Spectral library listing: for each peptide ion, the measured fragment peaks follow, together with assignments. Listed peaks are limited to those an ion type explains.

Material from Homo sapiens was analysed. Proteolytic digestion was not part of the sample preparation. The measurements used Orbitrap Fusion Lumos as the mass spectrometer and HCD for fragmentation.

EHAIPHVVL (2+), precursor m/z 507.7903
1) 110.071 | 195 immonium H
2) 132.102 | 165 y1
3) 171.149 | 71 internal VV-CO
4) 199.144 | 89 internal VV
5) 207.124 | 64 internal PH-CO
6) 226.119 | 115 b4++
7) 231.170 | 163 y2
8) 235.119 | 224 internal PH
9) 237.135 | 36 internal HV
10) 239.114 | 39 a2
11) 249.098 | 259 b2-H2O
12) 267.109 | 285 b2
13) 320.136 | 152 b3-H2O
14) 334.169 | 452 b6-H2O++
15) 334.188 | 85 internal PHV
16) 338.146 | 184 b3
17) 343.174 | 999 b6++
18) 383.703 | 249 b7-H2O++
19) 392.709 | 382 b7++
20) 419.241 | 80 internal HAIP
21) 433.220 | 104 b4-H2O
22) 433.256 | 60 internal PHVV
23) 442.241 | 80 b8++
24) 443.272 | 32 y8++
25) 451.230 | 162 b4
26) 467.298 | 38 y4
27) 498.785 | 41 parent-H2O++
28) 548.284 | 101 b5
29) 564.350 | 232 y5
30) 667.332 | 219 b6-H2O
31) 677.435 | 40 y6
32) 685.342 | 289 b6
33) 748.471 | 59 y7
34) 756.419 | 32 a7
35) 766.402 | 34 b7-H2O
36) 784.409 | 54 b7
How sure: very high

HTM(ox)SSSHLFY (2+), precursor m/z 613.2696
1) 110.071 | 277 immonium H
2) 120.081 | 150 immonium F
3) 136.076 | 23 immonium Y
4) 182.081 | 39 y1
5) 211.119 | 15 a2
6) 233.165 | 68 internal LF-CO
7) 239.114 | 92 b2
8) 251.150 | 23 internal HL
9) 261.160 | 60 internal LF
10) 329.149 | 167 y2
11) 383.651 | 350 b7-H2O++
12) 392.656 | 999 b7++
13) 440.193 | 107 b8-H2O++
14) 449.198 | 447 b8++
15) 513.726 | 38 b9-H2O++
16) 522.732 | 116 b9++
17) 542.204 | 16 b5-H2O
18) 560.213 | 17 b5
19) 579.296 | 24 y4
20) 581.267 | 31 parent-CH4SO++
21) 581.771 | 36 parent-CH4SO++ isotope
22) 583.247 | 20 b6-CH4SO
23) 604.262 | 62 parent-H2O++
24) 619.255 | 17 a6
25) 629.235 | 117 b6-H2O
26) 647.246 | 175 b6
27) 720.304 | 53 b7-CH4SO
28) 756.309 | 63 a7
29) 766.294 | 125 b7-H2O
30) 784.305 | 311 b7
31) 833.390 | 39 b8-CH4SO
32) 840.383 | 19 y7
33) 869.394 | 53 a8
34) 879.380 | 35 b8-H2O
35) 897.389 | 73 b8
36) 923.426 | 27 y8-CH4SO
37) 987.422 | 34 y8
38) 1024.472 | 37 y9-CH4SO
39) 1088.470 | 44 y9
How sure: very high

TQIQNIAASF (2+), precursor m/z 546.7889
1) 120.081 | 860 immonium F
2) 166.086 | 999 y1
3) 212.103 | 99 b2-H2O
4) 230.113 | 437 b2
5) 235.107 | 144 y2-H2O
6) 253.118 | 995 y2
7) 299.172 | 61 internal NIA
8) 306.145 | 69 y3-H2O
9) 324.155 | 58 y3
10) 343.197 | 134 b3
11) 356.193 | 172 internal IQN
12) 370.209 | 59 internal QIQ
13) 377.181 | 87 y4-H2O
14) 469.276 | 125 internal IQNI
15) 471.257 | 80 b4
16) 568.274 | 73 b5-NH3
17) 585.300 | 344 b5
18) 680.374 | 45 b6-H2O
19) 681.357 | 86 b6-NH3
20) 698.383 | 332 b6
21) 752.393 | 103 b7-NH3
22) 769.426 | 163 b7
23) 822.447 | 54 b8-H2O
24) 823.431 | 84 b8-NH3
25) 840.454 | 112 b8
How sure: very high

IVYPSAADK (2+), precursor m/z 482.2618
1) 129.102 | 104 y1-H2O
2) 130.086 | 10 y1-NH3
3) 136.076 | 261 immonium Y
4) 147.113 | 27 y1
5) 159.076 | 12 internal SA
6) 185.092 | 15 internal PS
7) 185.165 | 709 a2
8) 213.160 | 372 b2
9) 233.129 | 33 internal YP-CO
10) 235.144 | 33 internal VY-CO
11) 238.118 | 20 internal PSA-H2O
12) 256.129 | 34 internal PSA
13) 261.124 | 31 internal YP
14) 262.140 | 45 y2
15) 263.140 | 15 internal VY
16) 294.653 | 133 y6++
17) 327.166 | 61 internal PSAA
18) 333.177 | 65 y3
19) 345.141 | 16 internal SAAD
20) 348.156 | 13 internal YPS
21) 376.185 | 89 y7++
22) 376.222 | 17 b3
23) 404.214 | 68 y4
24) 419.192 | 24 internal YPSA
25) 442.194 | 95 internal PSAAD
26) 473.235 | 19 y5-H2O
27) 491.246 | 145 y5
28) 570.288 | 55 y6-H2O
29) 588.299 | 813 y6
30) 733.351 | 87 y7-H2O
31) 751.363 | 999 y7
32) 850.431 | 173 y8
How sure: very high

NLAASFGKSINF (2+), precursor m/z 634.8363
1) 120.081 | 495 immonium F
2) 166.086 | 282 y1
3) 183.113 | 183 internal SI-H2O
4) 186.124 | 115 internal GK
5) 200.139 | 999 a2
6) 201.123 | 86 internal SI
7) 211.108 | 116 b2-NH3
8) 228.134 | 727 b2
9) 230.113 | 61 internal AAS
10) 235.108 | 439 internal SF
11) 263.103 | 196 y2-NH3
12) 280.129 | 147 y2
13) 281.160 | 53 b3-H2O
14) 282.145 | 79 b3-NH3
15) 299.171 | 476 b3
16) 333.192 | 56 internal FGK
17) 370.210 | 63 b4
18) 440.216 | 51 b5-NH3
19) 647.353 | 66 y6-H2O
20) 665.363 | 154 y6
21) 812.430 | 177 y7
22) 858.445 | 65 b9-H2O
23) 876.459 | 171 b9
24) 882.437 | 55 y8-NH3
25) 899.462 | 327 y8
26) 952.497 | 49 y9-H2O
27) 970.500 | 290 y9
28) 989.539 | 72 b10
29) 1041.536 | 372 y10
How sure: very high